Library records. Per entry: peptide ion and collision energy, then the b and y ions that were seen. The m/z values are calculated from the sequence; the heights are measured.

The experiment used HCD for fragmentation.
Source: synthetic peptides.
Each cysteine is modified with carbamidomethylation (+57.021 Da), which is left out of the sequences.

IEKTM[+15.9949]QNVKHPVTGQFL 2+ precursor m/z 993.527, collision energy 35
1239.684(15) [y11] | 1125.641(12) [y10]
1088.577(11) [b9] | 1026.573(15) [y9]
898.478(34) [y8] | 854.446(14) [b15++]
761.419(100) [y7] | 565.298(15) [y5]
472.277(30) [b4] | 371.229(10) [b3]
279.170(34) [y2] | 243.134(23) [b2]
132.102(9) [y1]

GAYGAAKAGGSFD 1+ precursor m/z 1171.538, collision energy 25
1043.479(22) [y11] | 1038.500(25) [b12]
891.432(28) [b11] | 880.416(24) [y10]
804.400(17) [b10] | 752.357(26) [y8]
747.378(25) [b9] | 690.357(100) [b8]
681.320(51) [y7] | 619.320(27) [b7]
491.225(49) [b6] | 420.188(23) [b5]

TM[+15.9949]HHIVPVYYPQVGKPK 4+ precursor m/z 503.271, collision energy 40
1094.545(11) [b9] | 932.482(14) [b16++]
931.482(19) [b8] | 753.462(31) [y7]
735.361(67) [b6] | 656.409(9) [y6]
636.292(36) [b5] | 547.776(12) [b9++]
528.350(41) [y5] | 523.208(45) [b4]
466.245(30) [b8++] | 429.282(37) [y4]
416.710(49) [b7++] | 386.149(9) [b3]
377.235(19) [y7++] | 368.184(36) [b6++]
318.650(11) [b5++] | 249.090(7) [b2]
244.166(100) [y2] | 147.113(62) [y1]

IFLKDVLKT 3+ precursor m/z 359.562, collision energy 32
816.519(14) [y7] | 716.434(39) [b6]
703.435(76) [y6] | 617.366(11) [b5]
575.340(73) [y5] | 502.339(6) [b4]
482.297(12) [y8++] | 460.313(17) [y4]
408.763(16) [y7++] | 361.245(32) [y3]
352.221(26) [y6++] | 261.160(44) [b2]
248.160(100) [y2] | 120.066(60) [y1]

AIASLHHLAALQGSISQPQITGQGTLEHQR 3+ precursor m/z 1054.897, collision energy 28
1698.929(17) [b17] | 1464.755(78) [y13]
1362.227(34) [b27++] | 1239.644(24) [y11]
1226.700(12) [b12] | 1160.604(10) [y22++]
1126.560(53) [y10] | 1098.642(19) [b11]
1025.512(36) [y9] | 1019.066(10) [b20++]
985.558(15) [b10] | 962.524(12) [b19++]
914.521(21) [b9] | 898.494(10) [b18++]
849.968(19) [b17++] | 843.484(22) [b8]
840.432(38) [y7] | 840.427(38) [y15++]
785.939(21) [b16++] | 732.881(100) [y13++]
730.399(17) [b7] | 685.881(22) [b14++]
642.365(15) [b13++] | 613.854(18) [b12++]
593.341(13) [b6] | 569.279(11) [y4]
493.283(8) [b10++] | 440.236(34) [y3]
303.178(11) [y2] | 256.166(6) [b3]
185.128(6) [b2] | 175.119(21) [y1]

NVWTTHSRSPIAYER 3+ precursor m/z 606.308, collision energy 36
851.937(3) [y14++] | 835.431(10) [y7]
802.402(100) [y13++] | 748.399(8) [y6]
709.363(54) [y12++] | 658.839(21) [y11++]
651.346(2) [y5] | 608.315(13) [y10++]
539.786(7) [y9++] | 538.262(8) [y4]
535.262(3) [b9++] | 496.270(2) [y8++]
467.225(3) [y3] | 400.198(3) [b3]
304.162(1) [y2] | 214.119(11) [b2]
175.119(26) [y1]

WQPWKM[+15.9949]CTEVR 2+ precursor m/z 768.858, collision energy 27
1263.529(1) [b9] | 1222.571(41) [y9]
1125.518(2) [y8] | 939.439(6) [y7]
811.344(6) [y6] | 675.818(2) [y10++]
664.308(2) [y5] | 611.789(100) [y9++]
563.263(2) [y8++] | 470.223(2) [y7++]
315.145(22) [b2] | 274.187(6) [y2]
175.119(18) [y1]

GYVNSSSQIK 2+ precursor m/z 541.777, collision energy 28
936.442(1) [b9] | 862.463(40) [y8]
823.358(1) [b8] | 763.394(100) [y7]
695.299(1) [b7] | 649.352(41) [y6]
608.267(1) [b6] | 562.320(19) [y5]
521.235(2) [b5] | 513.267(2) [y9++]
475.287(8) [y4] | 434.203(2) [b4]
431.735(14) [y8++] | 388.255(2) [y3]
382.201(2) [y7++] | 320.160(18) [b3]
260.197(5) [y2] | 221.092(74) [b2]
147.113(7) [y1]

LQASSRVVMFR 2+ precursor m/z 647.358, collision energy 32
1119.598(33) [b10] | 1052.567(6) [y9]
972.530(25) [b9] | 841.489(17) [b8]
742.421(5) [b7] | 651.365(24) [y5]
643.352(12) [b6] | 590.816(13) [y10++]
552.296(16) [y4] | 526.787(15) [y9++]
491.269(7) [y8++] | 453.228(13) [y3]
447.753(8) [y7++] | 421.248(2) [b8++]
404.237(4) [y6++] | 371.714(4) [b7++]
322.187(10) [y2] | 313.187(18) [b3]
242.150(79) [b2] | 175.119(100) [y1]